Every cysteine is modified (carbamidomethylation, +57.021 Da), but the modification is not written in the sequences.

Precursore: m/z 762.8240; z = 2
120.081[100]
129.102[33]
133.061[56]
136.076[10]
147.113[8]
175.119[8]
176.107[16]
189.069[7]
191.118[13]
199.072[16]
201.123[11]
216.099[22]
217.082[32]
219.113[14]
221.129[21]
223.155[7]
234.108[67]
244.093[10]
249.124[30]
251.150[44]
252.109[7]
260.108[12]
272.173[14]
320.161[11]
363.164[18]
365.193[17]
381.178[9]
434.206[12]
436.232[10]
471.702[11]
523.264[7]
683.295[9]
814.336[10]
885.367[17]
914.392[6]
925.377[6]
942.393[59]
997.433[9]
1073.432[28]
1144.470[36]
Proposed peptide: LHNASCMAGMAFTN (0.99)
Mods: only the fixed ones; Elemental formula: C62H97N19O20S3; Precursor error: +1.0 ppm; Share of listed intensity explained: 82%; Backbone bonds with an ion: 12 of 13; Stretches of unproven order: L1-H2
What each peak is: F immonium at 120.081, y2 at 234.108, b9 at 942.393, y1 at 133.061, b2 at 251.150, b11 at 1144.470, y2-NH3 at 217.082, FT internal at 249.124, b10 at 1073.432, y2-H2O at 216.099, FT-CO internal at 221.129, y3-H2O at 363.164, b3 at 365.193, b8 at 885.367, AF internal at 219.113, AF-CO internal at 191.118, MAG internal at 260.108, y4-H2O at 434.206, AFT internal at 320.161, b9++ at 471.702, b7 at 814.336, b4 at 436.232, b6 at 683.295, y3 at 381.178, GM internal at 189.069, HN internal at 252.109, a2 at 223.155, b5 at 523.264

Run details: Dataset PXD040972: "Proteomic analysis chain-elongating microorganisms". Sample conditions: organism: Clostridium kluyveri-dominated enrichment culture; material: cell pellet; medium: mineral medium. The digestion used trypsin. Precursors were fragmented using HCD; instrument: Q Exactive.